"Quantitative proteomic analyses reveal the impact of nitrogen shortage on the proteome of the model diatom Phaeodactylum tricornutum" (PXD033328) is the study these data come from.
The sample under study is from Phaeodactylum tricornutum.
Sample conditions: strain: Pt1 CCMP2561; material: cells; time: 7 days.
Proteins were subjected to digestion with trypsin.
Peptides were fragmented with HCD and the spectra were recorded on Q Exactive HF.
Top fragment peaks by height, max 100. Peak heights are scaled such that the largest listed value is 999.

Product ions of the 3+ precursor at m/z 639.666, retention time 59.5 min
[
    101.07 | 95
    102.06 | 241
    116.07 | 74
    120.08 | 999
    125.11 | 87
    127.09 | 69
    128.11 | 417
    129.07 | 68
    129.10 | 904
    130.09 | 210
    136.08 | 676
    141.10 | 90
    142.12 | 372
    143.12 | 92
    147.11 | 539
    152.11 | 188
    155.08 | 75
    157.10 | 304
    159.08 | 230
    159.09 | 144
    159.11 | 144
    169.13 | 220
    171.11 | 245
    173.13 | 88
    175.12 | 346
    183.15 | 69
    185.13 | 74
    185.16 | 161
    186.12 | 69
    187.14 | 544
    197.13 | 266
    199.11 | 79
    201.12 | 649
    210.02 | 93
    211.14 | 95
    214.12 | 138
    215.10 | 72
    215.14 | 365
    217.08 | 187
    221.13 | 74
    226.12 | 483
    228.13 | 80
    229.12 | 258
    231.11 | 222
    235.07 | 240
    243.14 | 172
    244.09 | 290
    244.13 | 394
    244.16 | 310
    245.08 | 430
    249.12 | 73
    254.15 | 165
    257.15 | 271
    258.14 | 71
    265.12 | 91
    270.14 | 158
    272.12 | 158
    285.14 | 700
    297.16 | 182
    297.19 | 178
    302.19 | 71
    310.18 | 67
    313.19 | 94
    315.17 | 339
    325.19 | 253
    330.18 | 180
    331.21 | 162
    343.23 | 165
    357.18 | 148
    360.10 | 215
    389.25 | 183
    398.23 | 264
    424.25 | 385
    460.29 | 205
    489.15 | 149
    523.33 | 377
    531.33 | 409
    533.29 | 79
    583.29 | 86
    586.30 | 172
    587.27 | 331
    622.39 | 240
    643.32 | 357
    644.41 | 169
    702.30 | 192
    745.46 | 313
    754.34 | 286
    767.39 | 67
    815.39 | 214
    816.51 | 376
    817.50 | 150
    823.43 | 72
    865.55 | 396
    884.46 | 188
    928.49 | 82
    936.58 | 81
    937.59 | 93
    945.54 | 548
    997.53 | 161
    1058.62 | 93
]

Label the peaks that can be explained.
y1 +K: 147.11
y3 +NK: 389.25
y4 +A: 460.29
y5 +A: 531.33
y6 +I: 644.41
y7 +T: 745.46
y8 +A: 816.51
y9 +E: 945.54
y10 +I: 1058.62
y15 2+: 823.43
b2 +LT: 215.14
y1-H2O: 129.10
y1-NH3: 130.09
b2-H2O: 197.13
b3-H2O: 254.15
a2: 187.14
a3: 244.16
TGV internal: 258.14
GVD internal: 272.12
DED internal: 360.10
DEDE internal: 489.15
imm(E): 102.06

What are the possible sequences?
LTGVDEDEIEATIAANKK (prob. 99%)

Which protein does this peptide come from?
Glutaredoxin domain-containing protein (PTTT1_LOCUS42024, A0A8J9X5N9), residues 74 to 91.

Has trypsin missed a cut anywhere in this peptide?
1 in total, after K17.

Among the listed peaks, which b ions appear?
b2.

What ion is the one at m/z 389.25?
m/z 389.25 is identified as y3, representing the last 3 residues (NKK), charge 1+.